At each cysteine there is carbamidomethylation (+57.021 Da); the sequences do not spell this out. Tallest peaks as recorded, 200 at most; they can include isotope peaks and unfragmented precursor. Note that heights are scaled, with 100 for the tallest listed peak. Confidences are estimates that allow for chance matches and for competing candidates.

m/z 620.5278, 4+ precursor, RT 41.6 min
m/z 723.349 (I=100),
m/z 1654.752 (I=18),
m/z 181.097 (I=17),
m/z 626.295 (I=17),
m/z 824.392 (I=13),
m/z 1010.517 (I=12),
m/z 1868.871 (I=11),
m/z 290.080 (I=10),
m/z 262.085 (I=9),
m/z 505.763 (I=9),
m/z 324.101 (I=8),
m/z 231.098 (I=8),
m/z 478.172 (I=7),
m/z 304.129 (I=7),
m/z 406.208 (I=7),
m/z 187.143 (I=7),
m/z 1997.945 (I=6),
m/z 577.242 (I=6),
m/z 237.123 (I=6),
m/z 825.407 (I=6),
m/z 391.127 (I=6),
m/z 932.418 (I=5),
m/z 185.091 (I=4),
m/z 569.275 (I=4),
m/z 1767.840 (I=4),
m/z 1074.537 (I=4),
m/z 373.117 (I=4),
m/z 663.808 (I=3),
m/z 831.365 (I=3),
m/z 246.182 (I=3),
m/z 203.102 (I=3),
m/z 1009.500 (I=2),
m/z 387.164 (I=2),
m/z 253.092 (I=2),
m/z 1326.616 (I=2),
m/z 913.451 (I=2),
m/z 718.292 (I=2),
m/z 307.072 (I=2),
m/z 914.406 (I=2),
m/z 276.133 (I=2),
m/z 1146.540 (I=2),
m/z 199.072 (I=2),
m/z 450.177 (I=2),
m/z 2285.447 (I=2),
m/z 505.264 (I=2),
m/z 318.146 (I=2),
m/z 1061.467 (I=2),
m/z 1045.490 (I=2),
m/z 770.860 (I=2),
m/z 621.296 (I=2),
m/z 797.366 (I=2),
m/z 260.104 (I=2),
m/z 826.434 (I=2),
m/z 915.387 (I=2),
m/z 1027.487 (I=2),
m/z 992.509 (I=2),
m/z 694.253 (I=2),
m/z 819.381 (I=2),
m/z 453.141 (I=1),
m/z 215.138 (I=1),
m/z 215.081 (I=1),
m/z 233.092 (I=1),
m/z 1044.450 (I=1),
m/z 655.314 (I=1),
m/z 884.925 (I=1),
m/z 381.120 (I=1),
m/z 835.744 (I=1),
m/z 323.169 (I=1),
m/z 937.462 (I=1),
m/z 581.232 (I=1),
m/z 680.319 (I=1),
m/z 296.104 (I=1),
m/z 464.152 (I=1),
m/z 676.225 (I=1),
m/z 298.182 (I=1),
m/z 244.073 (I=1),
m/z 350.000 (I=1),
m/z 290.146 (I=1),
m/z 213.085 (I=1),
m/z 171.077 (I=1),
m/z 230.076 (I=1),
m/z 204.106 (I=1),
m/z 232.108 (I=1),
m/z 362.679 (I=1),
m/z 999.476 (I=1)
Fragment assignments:
187.143,int(TI-CO)
203.102,int(ET-CO)
204.106,int(ET-CO) M+1
213.085,int(ET-H2O)
215.138,int(TI)
230.076,int(DN)
231.098,int(ET)
232.108,int(CV-CO)
246.182,y_2+
253.092,int(HD)
260.104,int(CV)
262.085,int(CE-CO)
290.080,int(CE)
296.104,int(YC-CO)
304.129,b_3-H2O+
318.146,int(PGY)
324.101,int(YC)
373.117,int(CET-H2O)
381.120,int(GYC)
391.127,int(CET)
406.208,y_3+
453.141,int(YCE)
464.152,b_4-H2O+
478.172,int(PGYC)
569.275,y_4+
577.242,int(PGYCV)
626.295,y_5+
655.314,y_11-NH3++
663.808,y_11++
694.253,b_6-H2O+
723.349,y_6+
819.381,y_14-NH3++
824.392,y_7+
937.462,y_8+
999.476,y_17++
1074.537,y_9+
1326.616,y_11+
1654.752,y_14+
1767.840,y_15+
1868.871,y_16+
1997.945,y_17+
Candidates, best first:
#1 GTYCETIDNVHDHLTPGYCVK (0.90)
Molecular formula: C106H159N29O36S2 | Calculated mass: 2478.0944 Da | Explained intensity: 70% | Bonds covered: 13 of 20 | Protein match: Uncharacterized protein (SMACR_08998, A0A8S9A0Z3) | Order taken from the database: G1-C4, D8-V10, H11-D12, V20-K21

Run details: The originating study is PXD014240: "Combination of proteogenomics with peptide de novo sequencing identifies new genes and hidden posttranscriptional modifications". The sample was obtained from Sordaria macrospora. Conditions of this sample: strain: R19027 (wild type); genotype: wild type; genome: PRJNA391581; material: mycelium; time: 7 days; medium: BMM liquid medium; method: trypsin digestion, pH 8. The protease here was trypsin.